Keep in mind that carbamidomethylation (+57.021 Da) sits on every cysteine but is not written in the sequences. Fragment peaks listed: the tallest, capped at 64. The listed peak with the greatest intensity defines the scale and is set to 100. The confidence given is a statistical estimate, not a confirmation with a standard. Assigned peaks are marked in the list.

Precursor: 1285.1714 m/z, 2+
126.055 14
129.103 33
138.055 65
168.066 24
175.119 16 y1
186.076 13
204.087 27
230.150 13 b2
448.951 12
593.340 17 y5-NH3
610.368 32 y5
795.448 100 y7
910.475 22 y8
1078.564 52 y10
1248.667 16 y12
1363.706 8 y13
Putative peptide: TKTETITGFQVDAVPAN(+0.98)GQPPIQR
Probability correct: 0.90
Modifications: deamidation on N17; Elemental formula: C112H181N31O38; Monoisotopic mass: 2568.3184 Da; Error: +3.8 ppm; Protein match: Fibronectin (FN1, Q28377); Residues the ladder does not order: T1-K2, T3-V11, A13-V14, P15-A16, G18-Q19, P20-Q23

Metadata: Organism: Equus caballus. Digestion of the proteins employed trypsin. Data acquired on Q Exactive.